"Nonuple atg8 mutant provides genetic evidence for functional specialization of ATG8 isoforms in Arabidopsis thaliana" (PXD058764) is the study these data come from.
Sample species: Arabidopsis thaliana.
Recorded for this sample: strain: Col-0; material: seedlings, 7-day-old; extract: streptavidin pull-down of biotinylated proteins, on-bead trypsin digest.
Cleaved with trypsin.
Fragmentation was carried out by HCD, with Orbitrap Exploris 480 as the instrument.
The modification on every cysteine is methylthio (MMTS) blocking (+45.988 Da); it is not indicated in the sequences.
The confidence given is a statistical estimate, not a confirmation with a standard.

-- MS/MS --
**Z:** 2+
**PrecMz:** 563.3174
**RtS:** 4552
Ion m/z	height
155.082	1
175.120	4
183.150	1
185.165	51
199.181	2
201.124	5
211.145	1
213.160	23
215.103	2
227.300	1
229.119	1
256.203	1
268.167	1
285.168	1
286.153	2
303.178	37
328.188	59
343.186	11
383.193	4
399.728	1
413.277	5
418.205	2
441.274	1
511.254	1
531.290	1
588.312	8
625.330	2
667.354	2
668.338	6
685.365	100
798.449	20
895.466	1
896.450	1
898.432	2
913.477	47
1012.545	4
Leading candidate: LVDLPGLDQR (almost certain)
PTMs: none
Theoretical neutral mass: 1124.6190 Da
Error: +1.1 ppm
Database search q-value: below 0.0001
Precursor neutral mass: 1124.620 Da
Residues whose order the peaks leave open: none
Fragment ions:
ion	m/z
y6	685.365
b3	328.188
a2	185.165
y8	913.477
y2	303.178
b2	213.160
y7	798.449
y6^2	343.186
y5	588.312
y6-17	668.338
int DL-28	201.124
a4	413.277
int DLPG	383.193
y9	1012.545
y1	175.120
int VD	215.103
y3	418.205
y2-17	286.153
y6-18	667.354
int DL	229.119
y4	531.290
y8-17	896.450
int PG	155.082
b4	441.274
y7^2	399.728
int PGLDQ	511.254
int LPG	268.167
y2-18	285.168
int LP	211.145
y8-18	895.466
int LP-28	183.150